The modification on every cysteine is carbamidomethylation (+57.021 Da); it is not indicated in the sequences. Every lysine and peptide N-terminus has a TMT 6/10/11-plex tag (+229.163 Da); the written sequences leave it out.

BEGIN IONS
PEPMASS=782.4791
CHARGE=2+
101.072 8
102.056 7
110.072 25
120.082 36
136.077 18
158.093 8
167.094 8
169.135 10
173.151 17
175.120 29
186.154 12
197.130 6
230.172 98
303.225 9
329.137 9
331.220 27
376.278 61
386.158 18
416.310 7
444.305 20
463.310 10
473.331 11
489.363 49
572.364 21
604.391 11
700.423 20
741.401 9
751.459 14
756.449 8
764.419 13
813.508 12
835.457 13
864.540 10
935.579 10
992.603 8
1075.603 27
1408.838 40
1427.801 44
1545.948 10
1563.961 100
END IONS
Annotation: y1 = 376.278; y2 = 489.363; y3 = 604.391; y4 = 751.459; y5 = 864.540; y6 = 992.603; b1 = 331.220; b2 = 444.305; b3 = 572.364; b4 = 700.423; b5 = 813.508; b7 = 1075.603; a1 = 303.225; a2 = 416.310; parent = 1563.961; immonium Q = 101.072; immonium F = 120.082; whole tag = 230.172
Candidate peptides:
* TIQQLFDLK (firm, 99%)
Modifications: only the fixed ones
Error: -0.1 ppm
Backbone bonds with an ion: 8 of 8
Neutral mass: 1562.944 Da
Order not fixed by the main ion series: none

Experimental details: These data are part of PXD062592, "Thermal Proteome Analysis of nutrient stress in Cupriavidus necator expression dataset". Organism of origin: Cupriavidus necator H16. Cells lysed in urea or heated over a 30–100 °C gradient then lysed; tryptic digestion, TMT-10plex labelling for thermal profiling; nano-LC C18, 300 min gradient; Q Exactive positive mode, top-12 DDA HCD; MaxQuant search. Sample conditions: strain: H16; material: cells. The peptides come from proteins digested with trypsin. Acquisition was done on Q Exactive. Note that fragments of known charge are reported as if singly charged.